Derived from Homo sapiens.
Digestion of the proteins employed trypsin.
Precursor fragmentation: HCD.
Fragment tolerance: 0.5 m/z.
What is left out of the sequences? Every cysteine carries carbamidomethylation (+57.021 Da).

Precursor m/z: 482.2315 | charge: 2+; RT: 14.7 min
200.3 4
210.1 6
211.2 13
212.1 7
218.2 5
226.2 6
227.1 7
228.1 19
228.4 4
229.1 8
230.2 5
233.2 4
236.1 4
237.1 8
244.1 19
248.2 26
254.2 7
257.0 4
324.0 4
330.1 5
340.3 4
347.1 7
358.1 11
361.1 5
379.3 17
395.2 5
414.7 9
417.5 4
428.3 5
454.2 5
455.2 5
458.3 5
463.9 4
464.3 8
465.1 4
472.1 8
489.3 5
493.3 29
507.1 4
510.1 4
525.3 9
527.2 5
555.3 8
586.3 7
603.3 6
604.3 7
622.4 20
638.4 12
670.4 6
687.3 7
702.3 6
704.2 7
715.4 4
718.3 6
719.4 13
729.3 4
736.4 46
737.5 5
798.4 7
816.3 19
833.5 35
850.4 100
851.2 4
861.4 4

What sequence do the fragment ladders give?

The 2+ precursor at m/z 482.2315 corresponds to a neutral mass of 962.448 Da.

The y-ion series, read from the C-terminus, with a start of 19.018 (water plus a proton):
y2 248.2: +229.2 = tentatively D + N, or K/Q + T, order unknown
y3 379.3: +131.1 = M
y4 493.3: +114.0 = N
y5 622.4: +129.1 = E
y6 736.4: +114.0 = N
y7 850.4: +114.0 = N
Taking the last y ion from MH+ leaves 113.1 = L/I

Putting the steps together: LNNENM<gap 229.2>. This is not a full sequence. L stands for leucine or isoleucine, which have the same mass.

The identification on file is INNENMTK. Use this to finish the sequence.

229.2 = TK (calculated 229.143)
Peptide mass: 962.449 Da (calculated).

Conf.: 0.99
Explained peaks: 200.3 a2; 211.2 b2-NH3; 228.1 b2; 248.2 y2; 379.3 y3; 454.2 b4-NH3; 493.3 y4; 604.3 y5-H2O; 622.4 y5; 718.3 y6-H2O; 719.4 y6-NH3; 736.4 y6; 737.5 y6 iso1; 833.5 y7-NH3; 850.4 y7